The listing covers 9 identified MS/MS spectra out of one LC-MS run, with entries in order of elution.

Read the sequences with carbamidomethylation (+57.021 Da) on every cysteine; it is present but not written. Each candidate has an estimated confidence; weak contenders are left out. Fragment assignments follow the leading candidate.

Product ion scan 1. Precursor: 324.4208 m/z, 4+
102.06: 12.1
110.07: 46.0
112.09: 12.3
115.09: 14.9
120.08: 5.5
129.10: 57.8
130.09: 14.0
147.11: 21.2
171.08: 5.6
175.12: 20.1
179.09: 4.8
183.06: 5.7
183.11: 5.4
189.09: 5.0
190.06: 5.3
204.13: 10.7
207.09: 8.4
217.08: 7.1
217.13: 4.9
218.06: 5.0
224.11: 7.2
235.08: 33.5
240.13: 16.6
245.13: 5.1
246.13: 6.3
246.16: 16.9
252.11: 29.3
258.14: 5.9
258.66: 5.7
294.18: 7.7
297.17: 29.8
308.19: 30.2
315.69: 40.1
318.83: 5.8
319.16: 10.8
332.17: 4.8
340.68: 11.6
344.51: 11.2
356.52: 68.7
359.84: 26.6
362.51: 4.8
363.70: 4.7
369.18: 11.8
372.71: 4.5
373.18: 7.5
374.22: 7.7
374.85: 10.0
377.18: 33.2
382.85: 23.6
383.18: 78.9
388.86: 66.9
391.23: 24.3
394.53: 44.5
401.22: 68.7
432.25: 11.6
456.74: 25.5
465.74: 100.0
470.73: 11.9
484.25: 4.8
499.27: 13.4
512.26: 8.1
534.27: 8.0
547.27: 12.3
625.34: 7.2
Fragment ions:
mz,ion
102.06,immonium E
110.07,immonium H
112.09,immonium R-NH3
175.12,y1
246.16,y2
258.66,y4^2
308.19,y5^2
356.52,y9^3
363.70,y6-H2O^2
372.71,y6^2
394.53,y10^3
401.22,y7^2
456.74,y8-H2O^2
465.74,y8^2
499.27,y4-NH3
534.27,y9^2
Candidate peptides:
1. INHEGEVNRAR (0.99)
Residues whose order the peaks leave open: N8-R9

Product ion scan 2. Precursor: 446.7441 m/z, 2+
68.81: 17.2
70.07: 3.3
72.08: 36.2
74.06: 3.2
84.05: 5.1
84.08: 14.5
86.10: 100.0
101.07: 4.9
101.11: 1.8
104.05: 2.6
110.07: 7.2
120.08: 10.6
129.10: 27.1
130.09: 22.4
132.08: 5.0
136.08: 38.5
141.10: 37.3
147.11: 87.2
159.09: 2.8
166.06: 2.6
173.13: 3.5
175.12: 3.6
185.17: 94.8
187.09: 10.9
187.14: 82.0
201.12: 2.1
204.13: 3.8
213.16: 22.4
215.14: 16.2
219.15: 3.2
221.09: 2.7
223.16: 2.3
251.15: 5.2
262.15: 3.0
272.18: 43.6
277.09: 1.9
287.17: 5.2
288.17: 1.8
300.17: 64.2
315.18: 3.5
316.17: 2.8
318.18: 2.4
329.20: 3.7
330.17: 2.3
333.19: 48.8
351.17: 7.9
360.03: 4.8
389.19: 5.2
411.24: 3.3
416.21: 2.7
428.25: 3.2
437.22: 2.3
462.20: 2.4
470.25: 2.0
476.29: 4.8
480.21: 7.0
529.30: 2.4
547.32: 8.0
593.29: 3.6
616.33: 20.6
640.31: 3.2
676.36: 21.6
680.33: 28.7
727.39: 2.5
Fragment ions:
mz,ion
72.08,immonium V
84.05,immonium E-H2O
84.08,immonium K-NH3
86.10,immonium L/I
101.11,immonium K
104.05,immonium M
129.10,y1-H2O
130.09,y1-NH3
147.11,y1
173.13,int. SL-CO
185.17,a2
201.12,int. SL
204.13,y2
213.16,b2
277.09,int. EM[Oxidation]
287.17,y3-CH4SO
330.17,int. SLE
351.17,y3
416.21,y4-CH4SO
462.20,y4-H2O
480.21,y4
593.29,y5
616.33,y6-CH4SO
680.33,y6
Candidate peptides:
1. LVSLEM[Oxidation]GK (0.99)
Species: Mus musculus
Residues whose order the peaks leave open: L1-V2

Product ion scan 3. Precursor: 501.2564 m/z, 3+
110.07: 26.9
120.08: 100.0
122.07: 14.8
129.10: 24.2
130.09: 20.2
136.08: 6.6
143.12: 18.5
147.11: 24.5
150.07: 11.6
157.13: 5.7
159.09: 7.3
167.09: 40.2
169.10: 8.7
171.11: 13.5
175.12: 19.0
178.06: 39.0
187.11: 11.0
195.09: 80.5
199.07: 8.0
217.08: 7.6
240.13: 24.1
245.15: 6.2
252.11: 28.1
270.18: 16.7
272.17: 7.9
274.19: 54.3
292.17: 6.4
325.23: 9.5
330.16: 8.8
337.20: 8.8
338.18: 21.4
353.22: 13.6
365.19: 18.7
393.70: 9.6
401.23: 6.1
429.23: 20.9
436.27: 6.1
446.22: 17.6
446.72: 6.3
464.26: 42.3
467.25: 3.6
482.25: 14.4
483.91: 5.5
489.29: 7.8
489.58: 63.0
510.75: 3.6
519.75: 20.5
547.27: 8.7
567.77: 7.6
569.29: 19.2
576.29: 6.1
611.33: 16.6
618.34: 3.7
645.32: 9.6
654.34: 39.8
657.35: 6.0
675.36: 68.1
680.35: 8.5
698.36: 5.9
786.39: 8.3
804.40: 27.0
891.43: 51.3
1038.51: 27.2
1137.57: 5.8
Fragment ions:
mz,ion
110.07,immonium H
120.08,immonium F
129.10,y1-H2O
130.09,y1-NH3
143.12,int. GI-CO
147.11,y1
159.09,immonium W
167.09,a2
171.11,int. GI
195.09,b2
199.07,int. SE-H2O
217.08,int. SE
245.15,y3^2
252.11,b3
270.18,int. GIV
337.20,a4
338.18,y5^2
365.19,b4
393.70,y6-H2O^2
436.27,a5
446.22,y7^2
464.26,b5
482.25,y12^3
489.29,y3
510.75,y8-H2O^2
519.75,y8^2
569.29,y9^2
611.33,b6
618.34,y4
654.34,y11^2
657.35,y5-H2O
675.36,y5
680.35,b7-H2O
698.36,b7
786.39,y6-H2O
804.40,y6
891.43,y7
1038.51,y8
1137.57,y9
Candidate peptides:
1. GHGIVFSEGERWK (0.99)
Species: Mus musculus
Residues whose order the peaks leave open: R11-W12

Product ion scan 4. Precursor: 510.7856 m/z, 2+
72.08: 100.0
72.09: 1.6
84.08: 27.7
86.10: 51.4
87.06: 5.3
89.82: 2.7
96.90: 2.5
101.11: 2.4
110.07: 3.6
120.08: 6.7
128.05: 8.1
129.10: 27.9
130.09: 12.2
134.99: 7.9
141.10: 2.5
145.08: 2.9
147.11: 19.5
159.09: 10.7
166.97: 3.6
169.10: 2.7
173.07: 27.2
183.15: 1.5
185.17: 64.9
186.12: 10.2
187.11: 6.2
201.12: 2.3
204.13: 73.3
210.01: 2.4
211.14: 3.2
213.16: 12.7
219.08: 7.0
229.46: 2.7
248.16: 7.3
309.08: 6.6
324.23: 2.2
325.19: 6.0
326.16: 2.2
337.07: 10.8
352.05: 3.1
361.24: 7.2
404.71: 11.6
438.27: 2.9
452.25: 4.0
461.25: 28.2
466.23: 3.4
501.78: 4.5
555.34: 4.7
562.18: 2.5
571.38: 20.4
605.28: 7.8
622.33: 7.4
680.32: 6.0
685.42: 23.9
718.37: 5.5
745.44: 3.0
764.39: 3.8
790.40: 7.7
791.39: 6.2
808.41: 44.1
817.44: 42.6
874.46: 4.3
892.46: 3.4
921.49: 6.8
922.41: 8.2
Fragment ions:
mz,ion
72.08,immonium V
84.08,immonium K-NH3
86.10,immonium L/I
101.11,immonium K
120.08,immonium F
129.10,y1-H2O
130.09,y1-NH3
147.11,y1
159.09,immonium W
185.17,a2
186.12,y2-H2O
187.11,y2-NH3
204.13,y2
213.16,b2
404.71,y6^2
452.25,y7-H2O^2
461.25,y7^2
466.23,y4
501.78,parent-H2O^2
555.34,b4
605.28,int. WRFD
622.33,y5
790.40,y6-H2O
791.39,y6-NH3
808.41,y6
817.44,b6
874.46,b7
921.49,y7
Candidate peptides:
1. VLWRFDGK (0.99)
Residues whose order the peaks leave open: F5-D6

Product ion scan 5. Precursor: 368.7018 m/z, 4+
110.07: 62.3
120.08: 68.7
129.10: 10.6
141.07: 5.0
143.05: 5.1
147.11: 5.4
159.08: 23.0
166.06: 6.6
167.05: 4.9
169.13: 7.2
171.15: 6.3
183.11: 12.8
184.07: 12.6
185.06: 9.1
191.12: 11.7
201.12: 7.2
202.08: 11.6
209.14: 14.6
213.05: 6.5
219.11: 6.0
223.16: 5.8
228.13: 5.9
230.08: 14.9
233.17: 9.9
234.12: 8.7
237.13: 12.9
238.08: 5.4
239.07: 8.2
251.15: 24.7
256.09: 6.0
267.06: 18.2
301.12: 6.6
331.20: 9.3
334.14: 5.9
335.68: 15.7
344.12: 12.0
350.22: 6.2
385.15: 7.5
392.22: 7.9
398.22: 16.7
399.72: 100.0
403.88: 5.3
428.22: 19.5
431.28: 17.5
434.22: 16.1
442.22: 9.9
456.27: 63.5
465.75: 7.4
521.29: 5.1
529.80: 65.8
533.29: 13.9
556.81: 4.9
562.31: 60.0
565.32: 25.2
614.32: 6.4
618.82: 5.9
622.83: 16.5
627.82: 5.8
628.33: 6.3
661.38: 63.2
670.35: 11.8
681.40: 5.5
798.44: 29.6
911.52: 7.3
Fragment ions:
mz,ion
110.07,immonium H
120.08,immonium F
129.10,y1-H2O
147.11,y1
191.12,int. AF-CO
202.08,int. ND-CO
209.14,int. HV-CO
219.11,int. AF
223.16,int. LH-CO
228.13,b2
230.08,int. ND
237.13,int. HV
251.15,int. LH
301.12,int. NDA
331.20,y5^2
334.14,int. DAF
350.22,int. LHV
398.22,int. FLH
399.72,y6^2
431.28,y3
456.27,y7^2
521.29,y8-NH3^2
529.80,y8^2
556.81,y9-NH3^2
562.31,y4
565.32,y9^2
614.32,y10-NH3^2
622.83,y10^2
661.38,y5
798.44,y6
911.52,y7
Candidate peptides:
1. INDAFLHVMQRK (0.99)
Species: Mus musculus
Residues whose order the peaks leave open: I1-N2, Q10-R11

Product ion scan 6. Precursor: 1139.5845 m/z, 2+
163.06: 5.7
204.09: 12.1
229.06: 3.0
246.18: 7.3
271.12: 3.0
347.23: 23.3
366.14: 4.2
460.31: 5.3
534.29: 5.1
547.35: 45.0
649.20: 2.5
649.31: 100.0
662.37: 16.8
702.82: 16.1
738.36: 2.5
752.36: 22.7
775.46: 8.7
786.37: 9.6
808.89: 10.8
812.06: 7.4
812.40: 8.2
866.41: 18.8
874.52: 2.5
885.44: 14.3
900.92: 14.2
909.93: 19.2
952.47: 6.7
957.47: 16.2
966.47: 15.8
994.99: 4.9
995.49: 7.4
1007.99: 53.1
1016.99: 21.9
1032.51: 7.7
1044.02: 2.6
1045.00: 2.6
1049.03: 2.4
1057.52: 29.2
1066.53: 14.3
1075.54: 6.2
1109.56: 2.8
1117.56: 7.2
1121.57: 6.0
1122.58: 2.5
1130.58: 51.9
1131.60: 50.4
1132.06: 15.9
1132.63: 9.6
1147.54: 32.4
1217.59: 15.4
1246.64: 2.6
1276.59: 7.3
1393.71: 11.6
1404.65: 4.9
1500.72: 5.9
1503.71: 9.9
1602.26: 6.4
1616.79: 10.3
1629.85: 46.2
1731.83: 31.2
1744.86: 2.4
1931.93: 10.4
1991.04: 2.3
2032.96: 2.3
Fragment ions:
mz,ion
246.18,y2
271.12,b2-NH3
347.23,y3
460.31,y4
534.29,b4
547.35,y5
649.31,b5
662.37,y6
702.82,b11^2
752.36,b12^2
775.46,y7
786.37,b6
808.89,b13^2
866.41,b14^2
874.52,y8
885.44,b7
900.92,b15-H2O^2
909.93,b15^2
957.47,b16-H2O^2
966.47,b16^2
1007.99,b17-H2O^2
1016.99,b17^2
1032.51,b8
1057.52,b18-H2O^2
1066.53,b18^2
1130.58,parent-H2O^2
1147.54,b9
1246.64,y11
1276.59,b10
1393.71,y12
1404.65,b11
1503.71,b12
1616.79,b13
1629.85,y14
1731.83,b14
1744.86,y15
1931.93,b16
Candidate peptides:
1. MRFVDHVFDEQVIDSLTVK (0.99)
Species: Mus musculus
Residues whose order the peaks leave open: M1-V4

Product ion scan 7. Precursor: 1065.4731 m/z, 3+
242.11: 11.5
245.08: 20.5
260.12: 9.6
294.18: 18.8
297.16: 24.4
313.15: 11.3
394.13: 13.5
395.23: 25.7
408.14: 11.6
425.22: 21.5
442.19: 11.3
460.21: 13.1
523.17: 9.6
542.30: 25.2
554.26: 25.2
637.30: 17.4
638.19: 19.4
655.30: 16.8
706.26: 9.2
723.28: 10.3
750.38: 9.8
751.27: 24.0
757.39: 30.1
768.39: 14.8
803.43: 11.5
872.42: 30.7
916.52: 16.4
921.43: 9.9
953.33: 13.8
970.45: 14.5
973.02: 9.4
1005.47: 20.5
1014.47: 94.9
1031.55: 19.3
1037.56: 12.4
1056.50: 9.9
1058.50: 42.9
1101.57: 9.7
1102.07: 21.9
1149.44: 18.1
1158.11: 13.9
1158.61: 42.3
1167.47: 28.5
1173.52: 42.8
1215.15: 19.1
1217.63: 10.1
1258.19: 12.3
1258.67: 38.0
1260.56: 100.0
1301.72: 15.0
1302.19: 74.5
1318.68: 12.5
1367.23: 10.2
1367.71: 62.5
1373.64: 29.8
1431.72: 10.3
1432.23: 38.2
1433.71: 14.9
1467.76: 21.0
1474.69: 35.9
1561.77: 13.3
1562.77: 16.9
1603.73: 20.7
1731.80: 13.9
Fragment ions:
mz,ion
245.08,b2
294.18,y2
297.16,int. PAQ
394.13,int. YDD
395.23,y3
408.14,b3
425.22,int. PAQQ
523.17,b4
542.30,y4
554.26,int. PAQQE
638.19,b5
655.30,int. PAQQET
723.28,a6
751.27,b6
757.39,y6
872.42,y7
921.43,y15-H2O^2
1005.47,y17-H2O^2
1014.47,y17^2
1056.50,y18-NH3^2
1058.50,y8
1167.47,b10
1173.52,y9
1260.56,y10
1373.64,y11
1474.69,y12
1603.73,y13
1731.80,y14
Candidate peptides:
1. DEYDDLSDLTPAQQETLSDWDSQFTFK (0.99)
Species: Mus musculus
Residues whose order the peaks leave open: D1-E2, S7-T10, P11-Q13, S22-Q23, F26-K27

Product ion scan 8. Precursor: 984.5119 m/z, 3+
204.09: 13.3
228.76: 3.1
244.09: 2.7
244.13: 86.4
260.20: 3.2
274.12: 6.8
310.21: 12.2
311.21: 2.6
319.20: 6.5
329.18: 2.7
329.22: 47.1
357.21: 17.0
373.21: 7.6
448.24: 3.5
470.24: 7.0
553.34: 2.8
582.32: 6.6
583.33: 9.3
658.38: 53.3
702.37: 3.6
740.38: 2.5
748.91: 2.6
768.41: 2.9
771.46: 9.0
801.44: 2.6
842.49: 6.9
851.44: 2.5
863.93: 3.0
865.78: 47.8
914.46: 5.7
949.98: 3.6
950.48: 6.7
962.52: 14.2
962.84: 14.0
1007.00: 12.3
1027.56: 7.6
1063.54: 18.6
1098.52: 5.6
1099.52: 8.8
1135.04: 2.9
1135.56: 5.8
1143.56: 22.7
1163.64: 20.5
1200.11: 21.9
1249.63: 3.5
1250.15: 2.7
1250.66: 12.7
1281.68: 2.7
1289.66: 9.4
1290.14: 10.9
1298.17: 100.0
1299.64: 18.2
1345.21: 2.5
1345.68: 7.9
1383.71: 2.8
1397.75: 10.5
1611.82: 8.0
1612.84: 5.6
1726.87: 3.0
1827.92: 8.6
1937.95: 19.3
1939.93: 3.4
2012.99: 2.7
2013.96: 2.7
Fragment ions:
mz,ion
244.13,b3
274.12,int. LC
310.21,int. IPV
319.20,y3
329.22,a4
357.21,b4
448.24,y4
470.24,int. PVLC
553.34,b6
582.32,y11^2
583.33,int. PVLCL
658.38,y6
748.91,y14^2
771.46,y7
842.49,y8
863.93,y16^2
914.46,y17^2
949.98,y18^2
950.48,y18^2+i
962.52,y9-NH3
1007.00,y19^2
1063.54,y20^2
1135.04,y21-NH3^2
1143.56,y21^2
1163.64,y11
1200.11,y22^2
1249.63,y23^2
1250.66,y12
1289.66,y24-NH3^2
1298.17,y24^2
1345.68,y25-H2O^2
1397.75,y13
1611.82,y15
1726.87,y16
1827.92,y17
2012.99,y19
Candidate peptides:
1. SVGIPVLCLNATDDVFSPSHAIPIETAK (0.99)
Species: Mus musculus
Residues whose order the peaks leave open: S1-G3, P18-H20, P23-I24, T26-K28

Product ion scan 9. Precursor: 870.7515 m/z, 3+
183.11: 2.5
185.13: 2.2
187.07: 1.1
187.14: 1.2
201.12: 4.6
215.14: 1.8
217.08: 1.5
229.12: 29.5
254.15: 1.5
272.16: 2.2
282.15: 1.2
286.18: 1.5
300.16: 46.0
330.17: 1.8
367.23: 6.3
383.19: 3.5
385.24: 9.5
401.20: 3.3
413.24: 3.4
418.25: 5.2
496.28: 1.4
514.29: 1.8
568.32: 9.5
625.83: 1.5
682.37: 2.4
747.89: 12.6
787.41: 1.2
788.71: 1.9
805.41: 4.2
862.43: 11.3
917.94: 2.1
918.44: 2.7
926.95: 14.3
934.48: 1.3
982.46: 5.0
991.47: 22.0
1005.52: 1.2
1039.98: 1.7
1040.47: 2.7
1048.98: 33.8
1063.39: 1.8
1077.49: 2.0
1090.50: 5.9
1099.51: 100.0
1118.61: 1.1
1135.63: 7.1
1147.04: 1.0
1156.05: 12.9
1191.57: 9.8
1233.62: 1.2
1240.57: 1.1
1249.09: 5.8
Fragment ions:
mz,ion
185.13,int. AI
187.07,int. DA
187.14,int. IT-CO
201.12,a2
215.14,int. IT
217.08,int. TD
229.12,b2
272.16,a3
282.15,b3-H2O
286.18,int. AIT
300.16,b3
330.17,int. ITD
385.24,a4
401.20,int. DAIT
413.24,b4
418.25,y3
496.28,b5-H2O
514.29,b5
568.32,y10^2
625.83,y11^2
682.37,y12^2
747.89,y13^2
787.41,y7-NH3
805.41,y14^2
862.43,y15^2
917.94,y16-H2O^2
918.44,y16-NH3^2
926.95,y16^2
934.48,y8-NH3
982.46,y17-H2O^2
991.47,y17^2
1005.52,y9-NH3
1039.98,y18-H2O^2
1040.47,y18-NH3^2
1048.98,y18^2
1090.50,y19-H2O^2
1099.51,y19^2
1135.63,y10
1147.04,y20-H2O^2
1156.05,y20^2
1191.57,y21^2
1233.62,y11-NH3
1240.57,y22-NH3^2
1249.09,y22^2
Candidate peptides:
1. LDAITDEENDMLDLAFGLTDRSR (0.99)
Species: Mus musculus
Residues whose order the peaks leave open: L14-D20, R21-R23

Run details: Organism of origin: Mus musculus. The sample: material: primary hepatocytes; genotype: liver-specific Cluh knockout. Peptides were produced with trypsin as the protease. Mass spectrometer: Q Exactive. Fragmentation method: HCD.